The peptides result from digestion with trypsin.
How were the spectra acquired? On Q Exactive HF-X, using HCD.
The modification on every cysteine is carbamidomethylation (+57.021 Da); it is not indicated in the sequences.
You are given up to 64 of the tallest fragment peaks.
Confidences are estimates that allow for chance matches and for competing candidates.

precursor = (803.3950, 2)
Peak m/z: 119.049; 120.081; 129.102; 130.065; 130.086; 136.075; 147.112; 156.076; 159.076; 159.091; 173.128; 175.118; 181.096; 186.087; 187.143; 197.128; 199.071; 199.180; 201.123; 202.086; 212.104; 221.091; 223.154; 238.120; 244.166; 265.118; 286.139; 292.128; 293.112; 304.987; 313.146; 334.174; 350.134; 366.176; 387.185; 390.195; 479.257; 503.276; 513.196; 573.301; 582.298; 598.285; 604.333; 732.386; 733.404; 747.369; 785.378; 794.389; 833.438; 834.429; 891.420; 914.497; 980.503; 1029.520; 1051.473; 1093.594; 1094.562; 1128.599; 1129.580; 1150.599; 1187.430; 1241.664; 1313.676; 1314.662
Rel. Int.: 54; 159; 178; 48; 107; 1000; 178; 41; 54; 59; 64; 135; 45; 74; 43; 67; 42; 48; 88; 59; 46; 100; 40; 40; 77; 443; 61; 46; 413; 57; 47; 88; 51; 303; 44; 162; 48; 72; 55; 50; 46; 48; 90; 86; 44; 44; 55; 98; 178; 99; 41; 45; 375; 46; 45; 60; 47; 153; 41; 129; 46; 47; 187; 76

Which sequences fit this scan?
YEYGIFTQTINEK (prob. 99%)

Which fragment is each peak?
Imm-F: 120.081
y(1)-H2O: 129.102
y(1)-NH3: 130.086
Imm-Y: 136.075
y(1): 147.112
int(YG): 221.091
a(2): 265.118
b(2): 293.112
int(YGI): 334.174
int(EYG): 350.134
y(3): 390.195
y(4): 503.276
b(4): 513.196
y(5): 604.333
y(6): 732.386
p-H2O²⁺: 794.389
y(7): 833.438
y(8): 980.503
y(9): 1093.594
y(10): 1150.599
y(11): 1313.676

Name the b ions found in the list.
b2 and b4.

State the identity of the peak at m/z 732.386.
It is y(6) at m/z 732.386: the last 6 residues (QTINEK), charge 1+.